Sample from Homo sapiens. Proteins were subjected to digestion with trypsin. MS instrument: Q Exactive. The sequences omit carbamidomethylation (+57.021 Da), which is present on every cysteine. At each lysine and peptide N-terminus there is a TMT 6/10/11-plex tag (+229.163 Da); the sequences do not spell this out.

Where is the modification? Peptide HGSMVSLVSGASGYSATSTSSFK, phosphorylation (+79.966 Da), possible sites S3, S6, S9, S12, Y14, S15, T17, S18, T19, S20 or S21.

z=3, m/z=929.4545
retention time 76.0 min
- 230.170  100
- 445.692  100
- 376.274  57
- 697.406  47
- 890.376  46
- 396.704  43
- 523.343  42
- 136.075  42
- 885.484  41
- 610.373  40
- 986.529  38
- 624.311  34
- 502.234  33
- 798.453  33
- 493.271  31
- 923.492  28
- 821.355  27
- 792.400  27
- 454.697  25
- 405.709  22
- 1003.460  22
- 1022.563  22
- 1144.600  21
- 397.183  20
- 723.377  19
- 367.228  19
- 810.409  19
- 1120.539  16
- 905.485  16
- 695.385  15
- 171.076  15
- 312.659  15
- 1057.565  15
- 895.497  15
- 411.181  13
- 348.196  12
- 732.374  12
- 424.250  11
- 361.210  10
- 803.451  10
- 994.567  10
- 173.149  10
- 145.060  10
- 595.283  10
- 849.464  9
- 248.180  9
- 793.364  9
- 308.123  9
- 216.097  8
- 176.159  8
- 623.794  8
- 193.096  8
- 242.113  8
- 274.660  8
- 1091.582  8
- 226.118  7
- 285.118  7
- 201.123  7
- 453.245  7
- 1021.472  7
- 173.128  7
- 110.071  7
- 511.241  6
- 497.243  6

Answer: S3 (HGS[Phospho]MVSLVSGASGYSATSTSSFK). The observation of b5++ at 411.181 and b5+ at 821.355 is consistent with S3 and inconsistent with S6. The assignment to S3 agrees with b6++ at 454.697, b5+ at 821.355 and b8+ at 1120.539, while the assignment to S9 does not. For b6++ at 454.697, b5+ at 821.355 and b8+ at 1120.539, S3 gives a match and placement on S12 gives none.

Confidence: 99%
Explained peaks: {"110.07": "Imm-H", "136.08": "Imm-Y", "145.06": "internal SG", "173.13": "internal SL-CO", "201.12": "internal SL", "216.10": "internal SGA", "230.17": "cleaved tag", "308.12": "internal SGY", "312.66": "b4-H3PO4++", "367.23": "b1+", "376.27": "y1+", "405.71": "b6-H3PO4++", "411.18": "b5++", "424.25": "b2+", "445.69": "b6-H2O++", "454.70": "b6++", "493.27": "b3-H3PO4+", "502.23": "b7-H2O++", "511.24": "b7++", "523.34": "y2+", "595.28": "b9-H2O++", "610.37": "y3+", "623.79": "b10-H2O++", "624.31": "b4-H3PO4+", "697.41": "y4+", "723.38": "b5-H3PO4+", "793.36": "a5+", "798.45": "y5+", "810.41": "b6-H3PO4+", "821.36": "b5+", "885.48": "y6+", "890.38": "b6-H2O+", "923.49": "b7-H3PO4+", "986.53": "y7+", "1003.46": "b7-H2O+", "1021.47": "b7+", "1022.56": "b8-H3PO4+", "1057.57": "y8+", "1120.54": "b8+", "1144.60": "y9+"}